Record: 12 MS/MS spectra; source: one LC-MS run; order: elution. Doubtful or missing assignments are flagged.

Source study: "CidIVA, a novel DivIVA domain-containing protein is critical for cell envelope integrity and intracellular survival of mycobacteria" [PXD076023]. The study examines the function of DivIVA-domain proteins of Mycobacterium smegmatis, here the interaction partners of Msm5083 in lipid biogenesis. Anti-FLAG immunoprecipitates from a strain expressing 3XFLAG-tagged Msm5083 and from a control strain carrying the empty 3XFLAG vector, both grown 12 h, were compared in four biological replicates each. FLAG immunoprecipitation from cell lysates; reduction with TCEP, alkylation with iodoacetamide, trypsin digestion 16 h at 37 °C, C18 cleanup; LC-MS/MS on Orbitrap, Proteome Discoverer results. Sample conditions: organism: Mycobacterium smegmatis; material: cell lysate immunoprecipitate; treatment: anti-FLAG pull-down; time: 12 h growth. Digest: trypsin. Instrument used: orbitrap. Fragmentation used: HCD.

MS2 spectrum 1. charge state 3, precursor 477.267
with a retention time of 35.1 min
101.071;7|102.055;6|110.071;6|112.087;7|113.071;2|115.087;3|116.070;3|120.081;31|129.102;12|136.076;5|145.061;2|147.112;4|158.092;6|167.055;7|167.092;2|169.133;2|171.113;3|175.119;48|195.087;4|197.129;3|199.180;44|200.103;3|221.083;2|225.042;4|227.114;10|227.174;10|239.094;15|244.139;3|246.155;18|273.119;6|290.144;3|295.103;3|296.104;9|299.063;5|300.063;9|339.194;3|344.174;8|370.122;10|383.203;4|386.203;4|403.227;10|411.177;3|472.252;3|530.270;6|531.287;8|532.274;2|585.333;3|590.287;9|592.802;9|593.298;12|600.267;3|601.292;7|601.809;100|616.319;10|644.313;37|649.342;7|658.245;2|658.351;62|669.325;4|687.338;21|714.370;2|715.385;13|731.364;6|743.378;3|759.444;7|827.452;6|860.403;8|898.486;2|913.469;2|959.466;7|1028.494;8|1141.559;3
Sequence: IISRVEEAQLDR as its M+1 isotope [confident]
What each peak is: immonium Q 101.071 | immonium E 102.055 | immonium R-NH3 112.087 | y1-NH3 158.092 | y1 175.119 | a2 199.180 | int AQ 200.103 | b2 227.174 | int SR 244.139 | y2-NH3 273.119 | y2 290.144 | y3-NH3 386.203 | y3 403.227 | int SRVE 472.252 | y4 531.287 | y10-H2O++ 592.802 | y10-NH3++ 593.298 | y10++ 601.809 | y11-H2O++ 649.342 | y11++ 658.351 | y6 731.364 | b7 827.452 | y7 860.403 | b8 898.486 | y8 959.466

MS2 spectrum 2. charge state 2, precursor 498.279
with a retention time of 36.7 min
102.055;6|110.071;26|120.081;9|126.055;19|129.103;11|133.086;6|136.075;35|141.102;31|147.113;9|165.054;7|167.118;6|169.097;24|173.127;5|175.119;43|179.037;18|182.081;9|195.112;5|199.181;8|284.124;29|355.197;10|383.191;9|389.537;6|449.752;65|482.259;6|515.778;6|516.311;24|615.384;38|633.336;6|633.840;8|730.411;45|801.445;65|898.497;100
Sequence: PPADVVIER [confident]
What each peak is: immonium E 102.055 | int PA-CO 141.102 | a2 167.118 | int PA 169.097 | y1 175.119 | b2 195.112 | int PAD 284.124 | int PADV 383.191 | y8++ 449.752 | int PADVV 482.259 | y4 516.311 | y5 615.384 | y6 730.411 | y7 801.445 | y8 898.497

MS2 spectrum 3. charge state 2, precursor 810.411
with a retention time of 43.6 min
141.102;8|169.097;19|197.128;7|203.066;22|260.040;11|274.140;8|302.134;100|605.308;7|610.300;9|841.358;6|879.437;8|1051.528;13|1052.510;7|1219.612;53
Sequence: SDVVPATADTSSQLTK [fairly confident]
What each peak is: int PA-CO 141.102 | int PA 169.097 | int VP 197.128 | b2 203.066 | a3 274.140 | b3 302.134 | y8 879.437 | y10 1051.528 | y12 1219.612

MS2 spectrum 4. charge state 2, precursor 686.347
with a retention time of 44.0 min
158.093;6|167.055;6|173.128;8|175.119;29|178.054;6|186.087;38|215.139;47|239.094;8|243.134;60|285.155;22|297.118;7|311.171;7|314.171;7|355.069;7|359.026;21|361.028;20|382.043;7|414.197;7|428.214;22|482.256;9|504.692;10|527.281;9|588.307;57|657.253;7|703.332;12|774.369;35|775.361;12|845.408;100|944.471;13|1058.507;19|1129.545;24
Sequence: LEANVAAN[Deamidated]GLQDR [confident]
What each peak is: y1-NH3 158.093 | y1 175.119 | int AN 186.087 | a2 215.139 | b2 243.134 | int ANV 285.155 | b3 314.171 | y8-H2O++ 414.197 | b4 428.214 | b5 527.281 | y5 588.307 | y6 703.332 | y7 774.369 | y8 845.408 | y9 944.471 | y10 1058.507 | y11 1129.545

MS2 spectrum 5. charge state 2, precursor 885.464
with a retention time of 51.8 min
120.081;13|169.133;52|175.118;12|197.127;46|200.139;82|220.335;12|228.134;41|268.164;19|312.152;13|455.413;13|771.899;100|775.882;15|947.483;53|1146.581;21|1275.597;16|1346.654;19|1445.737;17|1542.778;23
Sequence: NLPVAEQAGQ[Deamidated]VEMVKR [leaning]
What each peak is: int PV-CO 169.133 | y1 175.118 | int PV 197.127 | a2 200.139 | b2 228.134 | int PVA 268.164 | y14++ 771.899 | y8 947.483 | y10 1146.581 | y12 1346.654 | y13 1445.737 | y14 1542.778

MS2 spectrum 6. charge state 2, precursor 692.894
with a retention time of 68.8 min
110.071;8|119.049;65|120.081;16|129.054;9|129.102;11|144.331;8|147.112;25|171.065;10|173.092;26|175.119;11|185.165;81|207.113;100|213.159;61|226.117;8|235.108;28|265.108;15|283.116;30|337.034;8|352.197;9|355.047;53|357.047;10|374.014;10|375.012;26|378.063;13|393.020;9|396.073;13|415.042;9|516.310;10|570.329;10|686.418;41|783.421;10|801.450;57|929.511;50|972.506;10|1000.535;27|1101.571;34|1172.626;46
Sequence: LVATAQN[Deamidated]GLEVLR [confident]
What each peak is: int AT 173.092 | y1 175.119 | a2 185.165 | b2 213.159 | y4 516.310 | y6 686.418 | y7-H2O 783.421 | y7 801.450 | y8 929.511 | y9 1000.535 | y10 1101.571 | y11 1172.626

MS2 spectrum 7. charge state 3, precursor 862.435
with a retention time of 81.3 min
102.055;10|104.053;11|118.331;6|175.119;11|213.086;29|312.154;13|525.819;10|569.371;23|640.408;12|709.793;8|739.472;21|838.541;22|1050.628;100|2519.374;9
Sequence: MSEQAEGKDTAAESVPDVVAPLIAR as its M+1 isotope [fairly confident]
What each peak is: immonium E 102.055 | immonium M 104.053 | y1 175.119 | int PD 213.086 | int VPD 312.154 | y10++ 525.819 | y5 569.371 | y6 640.408 | b14-NH3++ 709.793 | y7 739.472 | y8 838.541 | y10 1050.628

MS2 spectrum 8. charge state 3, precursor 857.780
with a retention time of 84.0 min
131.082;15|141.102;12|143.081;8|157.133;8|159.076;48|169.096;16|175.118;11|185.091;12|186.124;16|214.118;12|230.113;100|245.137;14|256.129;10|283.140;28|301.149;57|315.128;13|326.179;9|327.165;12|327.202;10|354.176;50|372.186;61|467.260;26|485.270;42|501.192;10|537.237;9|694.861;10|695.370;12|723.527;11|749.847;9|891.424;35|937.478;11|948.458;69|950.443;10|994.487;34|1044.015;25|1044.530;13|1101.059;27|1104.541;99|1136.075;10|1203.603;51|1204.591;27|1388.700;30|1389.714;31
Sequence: SAAAALVDAGADAVK[Carbamidomethyl]VGVGPGSIC[Carbamidomethyl]TTR [leaning]
What each peak is: a2 131.082 | int AA 143.081 | b2 159.076 | y1 175.118 | int AAA 214.118 | b3 230.113 | b4-H2O 283.140 | b4 301.149 | int DAGA 315.128 | int AAAL 327.202 | b5-H2O 354.176 | b5 372.186 | b6-H2O 467.260 | b6 485.270 | y4 537.237 | y13++ 694.861 | y8 891.424 | y9 948.458 | y20++ 994.487 | y21++ 1044.015 | y11 1104.541 | y23++ 1136.075 | y12 1203.603 | y13 1388.700 | y13 isotope 1389.714

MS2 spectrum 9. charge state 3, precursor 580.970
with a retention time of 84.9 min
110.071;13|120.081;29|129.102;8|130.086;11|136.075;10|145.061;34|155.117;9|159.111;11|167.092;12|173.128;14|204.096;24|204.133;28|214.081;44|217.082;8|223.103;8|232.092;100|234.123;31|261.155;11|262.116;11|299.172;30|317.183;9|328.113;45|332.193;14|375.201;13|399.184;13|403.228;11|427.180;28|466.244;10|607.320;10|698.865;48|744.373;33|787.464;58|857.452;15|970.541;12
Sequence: SGSLPDDVLLH[Carbamidomethyl]FAGAGK [tentative]
What each peak is: immonium H 110.071 | immonium F 120.081 | y1-H2O 129.102 | y1-NH3 130.086 | b2 145.061 | a3 204.096 | y2 204.133 | b3-H2O 214.081 | b3 232.092 | int PDD 328.113 | y4 332.193 | y5 403.228 | int PDDV 427.180 | y13++ 698.865 | y7 744.373 | y8 857.452 | y9 970.541

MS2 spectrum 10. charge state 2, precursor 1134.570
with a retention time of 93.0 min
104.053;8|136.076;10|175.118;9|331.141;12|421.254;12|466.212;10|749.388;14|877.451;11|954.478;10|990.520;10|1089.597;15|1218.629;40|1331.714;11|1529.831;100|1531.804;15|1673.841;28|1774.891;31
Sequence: AAMGYTGSPTIEVLQQAQ[Deamidated]FVR [tentative] / AAMGYTGSPTIEVLQQ[Deamidated]AQFVR [tentative]
Too few site-determining ions to place the modification firmly.
What each peak is (top candidate): immonium M 104.053 | immonium Y 136.076 | y1 175.118 | b4 331.141 | y3 421.254 | y6 749.388 | y7 877.451 | y8 990.520 | y9 1089.597 | y10 1218.629 | y11 1331.714 | y13 1529.831 | y15 1673.841 | y16 1774.891

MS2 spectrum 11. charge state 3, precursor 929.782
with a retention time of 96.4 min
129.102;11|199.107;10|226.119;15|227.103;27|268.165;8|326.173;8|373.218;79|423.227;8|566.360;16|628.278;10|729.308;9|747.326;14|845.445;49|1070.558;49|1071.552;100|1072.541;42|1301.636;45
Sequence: EFAGENVPQAC[Carbamidomethyl]VAITEPQ[Deamidated]PLFDPTR [leaning]
What each peak is: int PT 199.107 | int PQ 226.119 | int EP 227.103 | y3 373.218 | y7++ 423.227 | b7-H2O 729.308 | b7 747.326 | y7 845.445 | y19++ 1070.558 | y9 1071.552 | y11 1301.636

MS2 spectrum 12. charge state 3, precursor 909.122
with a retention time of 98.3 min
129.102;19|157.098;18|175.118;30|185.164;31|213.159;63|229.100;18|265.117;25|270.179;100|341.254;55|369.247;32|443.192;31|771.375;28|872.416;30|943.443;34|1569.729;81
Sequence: VIGVVSN[Deamidated]GDTAAAPMVDAIATSLDSHGR [fairly confident]
What each peak is: y1 175.118 | a2 185.164 | b2 213.159 | int PM 229.100 | b3 270.179 | a4 341.254 | b4 369.247 | int PMVD 443.192 | y7 771.375 | y8 872.416 | y9 943.443 | y15 1569.729